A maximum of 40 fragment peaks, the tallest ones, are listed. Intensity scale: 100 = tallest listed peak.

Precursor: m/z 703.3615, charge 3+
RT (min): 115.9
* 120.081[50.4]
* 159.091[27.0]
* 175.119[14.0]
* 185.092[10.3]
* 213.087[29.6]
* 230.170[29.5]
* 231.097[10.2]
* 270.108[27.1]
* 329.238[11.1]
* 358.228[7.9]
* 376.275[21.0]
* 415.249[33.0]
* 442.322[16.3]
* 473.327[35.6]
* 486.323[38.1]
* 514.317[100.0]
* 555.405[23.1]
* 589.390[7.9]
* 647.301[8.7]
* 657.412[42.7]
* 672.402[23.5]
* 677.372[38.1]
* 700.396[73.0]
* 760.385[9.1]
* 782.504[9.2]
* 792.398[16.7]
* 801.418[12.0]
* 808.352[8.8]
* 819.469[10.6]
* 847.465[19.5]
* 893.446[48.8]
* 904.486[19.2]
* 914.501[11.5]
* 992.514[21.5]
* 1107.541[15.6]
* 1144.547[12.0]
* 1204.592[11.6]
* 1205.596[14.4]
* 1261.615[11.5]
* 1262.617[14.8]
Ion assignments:
- F immonium, 120.081
- W immonium, 159.091
- y(1)+, 175.119
- internal PD-CO, 185.092
- internal PD, 213.087
- whole tag, 230.170
- internal GPD, 270.108
- b(2)+, 358.228
- b(3)+, 415.249
- a(4)+, 486.323
- b(4)+, 514.317
- a(5)+, 672.402
- y(5)+, 677.372
- b(5)+, 700.396
- y(6)+, 792.398
- a(6)+, 819.469
- b(6)+, 847.465
- y(7)+, 893.446
- b(7)+, 904.486
- y(8)+, 992.514
- y(9)+, 1107.541
- y(10)+, 1204.592
- y(10)+ M+1, 1205.596
- y(11)+, 1261.615
- y(11)+ M+1, 1262.617
Interpretation: [TMT6plex]-GAGVWFGPDVTDNFLQR [very strong, 99%]
Modifications: a TMT 6/10/11-plex tag on the N-terminus; Theoretical neutral mass: 2107.0690 Da; Share of listed intensity explained: 75%; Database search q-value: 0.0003; Species: Drosophila melanogaster; Observed mass: 2107.063 Da

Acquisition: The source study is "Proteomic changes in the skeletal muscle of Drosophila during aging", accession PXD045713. The biological source of the sample is Drosophila melanogaster. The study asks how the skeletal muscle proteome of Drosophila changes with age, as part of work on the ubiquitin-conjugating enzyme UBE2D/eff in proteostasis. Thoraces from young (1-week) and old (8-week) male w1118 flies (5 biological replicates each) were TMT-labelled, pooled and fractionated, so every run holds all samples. Experimental condition: run type: fraction series; strain: w1118; material: thorax (skeletal muscle), male; mixed conditions: age 1 week and 8 weeks; fraction: 1. Protein digestion was performed with trypsin. Instrument and fragmentation method: Orbitrap Fusion, HCD.